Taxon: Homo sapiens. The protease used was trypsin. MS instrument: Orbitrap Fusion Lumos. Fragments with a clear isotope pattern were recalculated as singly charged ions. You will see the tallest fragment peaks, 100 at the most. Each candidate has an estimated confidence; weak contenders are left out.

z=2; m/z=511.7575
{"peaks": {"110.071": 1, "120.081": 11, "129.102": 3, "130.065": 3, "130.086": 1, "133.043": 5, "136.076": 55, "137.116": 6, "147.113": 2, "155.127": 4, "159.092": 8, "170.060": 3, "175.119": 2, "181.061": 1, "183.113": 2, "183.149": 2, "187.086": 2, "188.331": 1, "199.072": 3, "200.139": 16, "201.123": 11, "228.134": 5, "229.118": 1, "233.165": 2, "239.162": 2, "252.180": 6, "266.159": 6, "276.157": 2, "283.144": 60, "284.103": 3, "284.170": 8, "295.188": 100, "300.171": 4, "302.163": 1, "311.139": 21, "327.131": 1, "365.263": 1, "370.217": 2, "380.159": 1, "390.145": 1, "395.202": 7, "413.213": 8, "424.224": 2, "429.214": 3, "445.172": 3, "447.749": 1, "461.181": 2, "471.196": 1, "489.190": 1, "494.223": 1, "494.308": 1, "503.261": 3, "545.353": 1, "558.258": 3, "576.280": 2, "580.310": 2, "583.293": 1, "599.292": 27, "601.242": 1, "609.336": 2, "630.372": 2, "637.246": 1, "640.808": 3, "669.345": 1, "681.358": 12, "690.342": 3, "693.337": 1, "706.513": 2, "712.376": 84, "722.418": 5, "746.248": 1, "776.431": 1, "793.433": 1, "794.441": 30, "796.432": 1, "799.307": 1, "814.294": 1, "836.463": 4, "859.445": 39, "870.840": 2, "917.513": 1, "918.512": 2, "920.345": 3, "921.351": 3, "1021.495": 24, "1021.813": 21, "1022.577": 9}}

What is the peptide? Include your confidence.
#1 YFLWEEK(+8): 99%

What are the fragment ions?
y1 155.127 | y2 284.170 | y3 413.213 | y4 599.292 | y5 712.376 | y6 859.445 | b2 311.139 | b3 424.224 | y1-H2O 137.116 | y2-H2O 266.159 | y3-H2O 395.202 | a2 283.144 | int. LW 300.171 | int. LWE 429.214 | int. WEE 445.172 | int. LWEE 558.258 | int. FLWE 576.280 | imm(F) 120.081 | imm(Y) 136.076 | imm(W) 159.092

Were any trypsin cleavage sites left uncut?
Missed sites: 0.

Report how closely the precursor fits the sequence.
The calculated value is m/z 511.7573, and the resulting error is +0.4 ppm.

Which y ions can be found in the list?
y1, y2, y3, y4, y5 and y6.

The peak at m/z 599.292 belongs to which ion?
m/z 599.292 = y4; the last 4 residues (WEEK), charge 1+.